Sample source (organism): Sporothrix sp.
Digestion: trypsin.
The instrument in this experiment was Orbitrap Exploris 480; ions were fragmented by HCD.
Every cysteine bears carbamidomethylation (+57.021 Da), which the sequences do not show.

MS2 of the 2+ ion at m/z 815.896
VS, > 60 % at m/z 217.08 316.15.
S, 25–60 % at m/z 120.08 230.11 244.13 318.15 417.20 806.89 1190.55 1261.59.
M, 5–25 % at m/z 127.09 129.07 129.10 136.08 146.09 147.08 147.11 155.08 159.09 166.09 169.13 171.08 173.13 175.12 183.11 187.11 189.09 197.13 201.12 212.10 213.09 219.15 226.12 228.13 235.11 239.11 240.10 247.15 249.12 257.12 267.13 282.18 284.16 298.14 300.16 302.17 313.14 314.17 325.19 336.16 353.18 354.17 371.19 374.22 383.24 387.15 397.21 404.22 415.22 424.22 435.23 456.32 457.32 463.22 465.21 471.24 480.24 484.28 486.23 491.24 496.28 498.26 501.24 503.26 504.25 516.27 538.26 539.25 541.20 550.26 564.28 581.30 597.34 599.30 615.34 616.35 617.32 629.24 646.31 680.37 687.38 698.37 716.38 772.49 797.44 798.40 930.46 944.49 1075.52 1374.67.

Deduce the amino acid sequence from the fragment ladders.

Precursor m/z = 815.896, charge = 2+, neutral mass = 1629.777 Da.

The y series is read from the C-terminus and starts from water plus a proton (19.018):
y1 175.12: +156.10 = R
y3 374.22: +199.10 = a gap, perhaps A + Q
y4 503.26: +129.04 = E
y5 616.35: +113.09 = L/I
y6 687.38: +71.03 = A
y8 944.49: +257.11 = a gap, perhaps A + W, or E + Q
y9 1075.52: +131.03 = M
y10 1190.55: +115.03 = D
y11 1261.59: +71.04 = A
y12 1374.67: +113.08 = L/I
Gap between the last y ion and the whole peptide (MH+): 256.11 = maybe Q + Q

So far the sequence reads [gap 256.11]LADM[gap 257.11]ALE[gap 199.10]R, with masses in place of the unread parts. Leu and Ile weigh the same, so both are written L.

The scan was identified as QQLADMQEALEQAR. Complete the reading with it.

QQ accounts for the 256.11 gap (calc. 256.117).
QE accounts for the 257.11 gap (calc. 257.101).
QA accounts for the 199.10 gap (calc. 199.096).
Whole peptide: calculated 1629.778 Da, measured 1629.777.

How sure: confident
Peak annotations: y1 = 175.12 | b2-H2O = 239.11 | b2-NH3 = 240.10 | b2 = 257.12 | LAD internal = 300.16 | EAL internal = 314.17 | b3-NH3 = 353.18 | LEQ internal = 371.19 | y3 = 374.22 | b4-NH3 = 424.22 | y4-NH3 = 486.23 | y4 = 503.26 | y9^2 = 538.26 | b5-NH3 = 539.25 | y5 = 616.35 | y6 = 687.38 | p-H2O^2 = 806.89 | y8 = 944.49 | y9 = 1075.52 | y10 = 1190.55 | y11 = 1261.59 | y12 = 1374.67